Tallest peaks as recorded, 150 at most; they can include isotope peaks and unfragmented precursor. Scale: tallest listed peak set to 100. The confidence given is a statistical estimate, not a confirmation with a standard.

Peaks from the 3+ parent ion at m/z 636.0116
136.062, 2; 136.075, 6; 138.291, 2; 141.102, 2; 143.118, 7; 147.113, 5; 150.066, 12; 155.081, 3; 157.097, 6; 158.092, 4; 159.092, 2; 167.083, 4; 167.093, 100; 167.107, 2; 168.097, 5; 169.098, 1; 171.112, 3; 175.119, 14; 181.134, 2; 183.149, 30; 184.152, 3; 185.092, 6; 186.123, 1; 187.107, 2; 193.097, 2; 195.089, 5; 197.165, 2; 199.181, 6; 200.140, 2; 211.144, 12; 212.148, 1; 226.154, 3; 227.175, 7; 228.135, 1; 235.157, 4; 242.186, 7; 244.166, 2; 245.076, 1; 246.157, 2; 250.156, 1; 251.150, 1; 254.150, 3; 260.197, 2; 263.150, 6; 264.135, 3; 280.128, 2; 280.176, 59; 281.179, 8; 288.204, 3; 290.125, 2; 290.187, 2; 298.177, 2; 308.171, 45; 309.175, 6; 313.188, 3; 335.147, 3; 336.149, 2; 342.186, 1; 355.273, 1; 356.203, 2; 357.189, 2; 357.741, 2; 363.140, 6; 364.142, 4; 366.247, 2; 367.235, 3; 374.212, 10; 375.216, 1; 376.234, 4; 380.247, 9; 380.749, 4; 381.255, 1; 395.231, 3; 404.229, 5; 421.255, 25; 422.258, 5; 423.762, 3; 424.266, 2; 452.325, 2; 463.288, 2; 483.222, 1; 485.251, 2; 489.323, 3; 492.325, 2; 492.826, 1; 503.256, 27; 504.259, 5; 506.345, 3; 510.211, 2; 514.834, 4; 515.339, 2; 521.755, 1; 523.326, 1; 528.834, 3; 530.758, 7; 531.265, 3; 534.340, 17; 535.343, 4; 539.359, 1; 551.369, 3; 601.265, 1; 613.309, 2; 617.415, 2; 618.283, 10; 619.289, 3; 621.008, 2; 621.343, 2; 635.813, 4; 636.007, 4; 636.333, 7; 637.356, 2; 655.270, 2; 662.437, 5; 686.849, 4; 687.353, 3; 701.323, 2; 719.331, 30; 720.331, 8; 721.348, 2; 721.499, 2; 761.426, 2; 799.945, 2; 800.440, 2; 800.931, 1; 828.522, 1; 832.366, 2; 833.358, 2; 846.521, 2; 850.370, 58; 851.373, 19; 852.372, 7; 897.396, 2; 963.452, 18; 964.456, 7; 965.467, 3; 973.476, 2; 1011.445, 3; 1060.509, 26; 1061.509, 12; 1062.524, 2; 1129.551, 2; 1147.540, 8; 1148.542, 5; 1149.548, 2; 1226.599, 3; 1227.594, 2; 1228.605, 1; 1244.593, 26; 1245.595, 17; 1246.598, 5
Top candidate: (cam)-HILLKPSPIMTDEQAR
Match confidence: fair, 70%
Next best: H(cam)ILLKPSPIMTDEQAR [speculative, 20%]
Protein match: Chaperone SurA (surA, P0ABZ8); Residues: 289-304; Precursor neutral mass: 1905.013 Da
Peak identities (best match):
a1: 167.093
a2: 280.176
y7: 850.370
b2: 308.171
PI-CO internal: 183.149
y6: 719.331
y4: 503.256
y11: 1244.593
y9: 1060.509
b3: 421.255
y7 isotope: 851.373
y8: 963.452
b4: 534.340
y11 isotope: 1245.595
y1: 175.119
y9 isotope: 1061.509
PI internal: 211.144
y3: 374.212
y5: 618.283
b6 2+: 380.247
y6 isotope: 720.331
y10: 1147.540
a2 isotope: 281.179
y9 2+: 530.758
IL internal: 227.175
LK internal: 242.186
y7 2nd isotope: 852.372
y8 isotope: 964.456
PS-CO internal: 157.097
PS internal: 185.092
IL-CO internal: 199.181
b2 isotope: 309.175
y4 isotope: 504.259
y11 2nd isotope: 1246.598
a1 isotope: 168.097
b1: 195.089
b5: 662.437
b3 isotope: 422.258
y10 isotope: 1148.542
PS-H2O internal: 167.083
y12 2+: 686.849
b4 isotope: 535.343
y1-NH3: 158.092
prec 3+: 636.007
b6 2+ isotope: 380.749
KP internal: 226.154
a4: 506.345
y5 isotope: 619.289
b7 2+: 423.762
y8 2nd isotope: 965.467
PSPI internal: 395.231
PI-CO internal isotope: 184.152
y12 2+ isotope: 687.353
KPS internal: 313.188
b9 2+: 528.834
y2: 246.157
y7-H2O: 832.366
y3-NH3: 357.189
b7: 846.521
SPI internal: 298.177
b8-H2O 2+: 463.288
LLKP internal: 452.325
b7 2+ isotope: 424.266
y6-H2O: 701.323
y3-H2O: 356.203
y10 2nd isotope: 1149.548
y4-H2O: 485.251
y3 isotope: 375.216
PI internal isotope: 212.148
y9-H2O 2+: 521.755
DE internal: 245.076
PIM internal: 342.186
LLK internal: 355.273
a1 2nd isotope: 169.098

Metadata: Material from Escherichia coli was analysed. The enzyme used for digestion was trypsin. Spectra from Q Exactive, fragmentation method HCD.